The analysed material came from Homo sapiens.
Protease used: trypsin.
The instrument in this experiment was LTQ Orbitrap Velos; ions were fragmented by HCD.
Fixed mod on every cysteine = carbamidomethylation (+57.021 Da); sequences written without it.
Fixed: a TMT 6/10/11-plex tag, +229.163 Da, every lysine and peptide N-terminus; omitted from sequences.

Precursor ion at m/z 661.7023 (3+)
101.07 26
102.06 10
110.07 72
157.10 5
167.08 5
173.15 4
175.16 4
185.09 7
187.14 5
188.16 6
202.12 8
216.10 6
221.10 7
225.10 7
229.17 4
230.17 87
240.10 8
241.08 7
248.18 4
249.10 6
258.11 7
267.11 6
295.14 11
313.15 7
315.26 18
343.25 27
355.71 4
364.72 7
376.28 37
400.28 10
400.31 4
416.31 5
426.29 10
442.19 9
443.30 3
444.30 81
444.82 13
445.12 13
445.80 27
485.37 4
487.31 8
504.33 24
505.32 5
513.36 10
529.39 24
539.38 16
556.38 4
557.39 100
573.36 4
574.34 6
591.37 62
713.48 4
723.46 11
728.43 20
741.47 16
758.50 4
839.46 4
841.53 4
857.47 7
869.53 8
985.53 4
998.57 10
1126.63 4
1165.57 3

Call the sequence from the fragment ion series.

A neutral mass of 1982.085 Da follows from the precursor at m/z 661.7023 with charge 3+.

y ions read from the C-terminal end; the starting point is water plus a proton (19.018):
y1 376.28: +357.26 = K(+229.16)
y2 504.33: +128.05 = Q
y3 591.37: +87.04 = S
y4 728.43: +137.06 = H
y5 857.47: +129.04 = E
y6 985.53: +128.06 = Q
Last y -> MH+ (whole peptide): 997.56 = an unassigned stretch

With a proton (1.007) as the starting point, the b ladder from the N-terminus reads:
b1 343.25: +342.24 = L/I with the terminal +229.16
b2 444.30: +101.05 = T
b3 557.39: +113.09 = L/I
b5 741.47: +184.08 = a gap, perhaps P + S
b6 869.53: +128.06 = Q
b7 998.57: +129.04 = E
b8 1126.63: +128.06 = Q

Sequence with mass gaps: LTL[184.08]QEQEHSQK. Read L as L or I.

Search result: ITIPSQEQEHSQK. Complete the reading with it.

PS accounts for the 184.08 gap (calc. 184.085).
The whole peptide comes to 1982.084 Da, against 1982.085 measured.

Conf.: very high, 99%
Ion assignments: 101.07 is imm Q, 102.06 is imm E, 110.07 is imm H, 157.10 is int PS-CO, 167.08 is int PS-H2O, 185.09 is int PS, 216.10 is int SQ, 225.10 is int HS, 230.17 is tag ion, 240.10 is int QE-H2O, 249.10 is int EH-H2O, 258.11 is int QE, 267.11 is int EH, 295.14 is int PSQ-H2O, 313.15 is int PSQ, 315.26 is a1, 343.25 is b1, 355.71 is y4-H2O^2, 364.72 is y4^2, 376.28 is y1, 416.31 is a2, 426.29 is b2-H2O, 442.19 is int PSQE, 444.30 is b2, 487.31 is y2-NH3, 504.33 is y2, 529.39 is a3, 539.38 is b3-H2O, 557.39 is b3, 573.36 is y3-H2O, 574.34 is y3-NH3, 591.37 is y3, 713.48 is a5, 723.46 is b5-H2O, 728.43 is y4, 741.47 is b5, 839.46 is y5-H2O, 841.53 is a6, 857.47 is y5, 869.53 is b6, 985.53 is y6, 998.57 is b7, 1126.63 is b8